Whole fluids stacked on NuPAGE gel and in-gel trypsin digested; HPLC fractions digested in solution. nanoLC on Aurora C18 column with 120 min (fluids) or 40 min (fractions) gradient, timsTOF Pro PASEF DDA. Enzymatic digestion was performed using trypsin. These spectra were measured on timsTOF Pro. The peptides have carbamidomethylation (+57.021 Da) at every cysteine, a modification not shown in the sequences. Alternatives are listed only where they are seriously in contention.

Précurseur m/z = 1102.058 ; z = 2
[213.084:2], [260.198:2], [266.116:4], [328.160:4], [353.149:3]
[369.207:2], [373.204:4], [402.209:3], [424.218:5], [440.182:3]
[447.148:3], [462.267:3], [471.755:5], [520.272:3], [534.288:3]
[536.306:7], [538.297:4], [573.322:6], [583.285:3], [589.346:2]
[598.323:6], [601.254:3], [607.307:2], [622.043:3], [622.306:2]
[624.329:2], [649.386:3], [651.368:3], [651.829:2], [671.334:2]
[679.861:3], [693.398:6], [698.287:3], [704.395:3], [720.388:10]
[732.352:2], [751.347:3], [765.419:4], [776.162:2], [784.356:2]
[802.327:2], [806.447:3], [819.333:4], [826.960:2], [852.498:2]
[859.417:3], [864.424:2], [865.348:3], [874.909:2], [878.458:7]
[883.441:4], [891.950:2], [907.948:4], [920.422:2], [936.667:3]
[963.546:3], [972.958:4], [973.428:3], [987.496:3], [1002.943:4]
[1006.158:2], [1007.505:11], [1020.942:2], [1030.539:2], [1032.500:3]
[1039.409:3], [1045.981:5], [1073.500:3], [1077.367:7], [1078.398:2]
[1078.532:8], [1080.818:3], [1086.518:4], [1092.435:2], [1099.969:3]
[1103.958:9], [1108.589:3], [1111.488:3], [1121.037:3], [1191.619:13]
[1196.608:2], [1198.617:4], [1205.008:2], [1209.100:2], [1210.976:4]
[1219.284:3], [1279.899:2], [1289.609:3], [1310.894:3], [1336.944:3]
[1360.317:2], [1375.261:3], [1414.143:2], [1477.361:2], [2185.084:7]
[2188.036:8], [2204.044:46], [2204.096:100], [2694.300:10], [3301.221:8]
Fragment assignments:
| m/z | ion |
|---|---|
| 260.198 | y2 |
| 373.204 | b4 |
| 536.306 | y4 |
| 573.322 | b6 |
| 649.386 | y5 |
| 651.829 | y11-H2O(2+) |
| 720.388 | b7 |
| 878.458 | y7 |
| 883.441 | b8 |
| 1007.505 | y8 |
| 1078.532 | y9 |
| 1191.619 | y10 |
| 1196.608 | b11 |
Proposed peptide: STAISLFYELAENDLEFIK
Confidence: 99%
Modified residues: none
Molecular formula: C102H155N21O33
Calculated monoisotopic mass: 2202.1096 Da
Share of listed intensity explained: 16%
Bond coverage: 11 of 18
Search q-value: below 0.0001
Protein: Elongation factor 2 (EEF2, A0A8C9YUL0)
Residues: 76-94
Measured neutral mass: 2202.101 Da